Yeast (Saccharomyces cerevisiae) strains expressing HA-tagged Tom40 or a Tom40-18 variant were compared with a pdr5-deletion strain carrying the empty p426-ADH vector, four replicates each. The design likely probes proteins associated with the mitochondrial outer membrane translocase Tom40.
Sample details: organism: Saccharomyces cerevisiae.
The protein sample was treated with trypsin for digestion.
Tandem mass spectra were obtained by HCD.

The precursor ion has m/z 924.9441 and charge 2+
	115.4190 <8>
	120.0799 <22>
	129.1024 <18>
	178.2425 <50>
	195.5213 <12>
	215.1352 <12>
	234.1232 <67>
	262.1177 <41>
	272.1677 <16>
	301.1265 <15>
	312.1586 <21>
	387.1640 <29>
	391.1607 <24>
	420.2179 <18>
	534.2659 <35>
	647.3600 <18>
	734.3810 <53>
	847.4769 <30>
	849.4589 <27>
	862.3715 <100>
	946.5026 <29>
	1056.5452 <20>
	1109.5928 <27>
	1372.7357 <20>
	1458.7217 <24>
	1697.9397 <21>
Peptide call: NFESDFYVLSINWSK - 99%
PTMs: none | Elemental formula: C87H121N19O26 | Calculated mass: 1847.8730 Da | Precursor mass error: +0.3 ppm | Explained intensity: 45% | Cleavages seen: 6 of 14 | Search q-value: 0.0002 | Precursor neutral mass: 1847.874 Da | Order taken from the database: N1-F2, S4-F6, Y7-L9, S10-I11, W13-K15
Identified fragments:
	115.4190 <8> n/a
	120.0799 <22> imm(F)
	129.1024 <18> y1-H2O
	178.2425 <50> n/a
	195.5213 <12> n/a
	215.1352 <12> n/a
	234.1232 <67> a2
	262.1177 <41> b2
	272.1677 <16> n/a
	301.1265 <15> NW internal
	312.1586 <21> n/a
	387.1640 <29> n/a
	391.1607 <24> b3
	420.2179 <18> y3
	534.2659 <35> y4
	647.3600 <18> n/a
	734.3810 <53> y6
	847.4769 <30> n/a
	849.4589 <27> n/a
	862.3715 <100> n/a
	946.5026 <29> n/a
	1056.5452 <20> n/a
	1109.5928 <27> y9
	1372.7357 <20> n/a
	1458.7217 <24> y12
	1697.9397 <21> n/a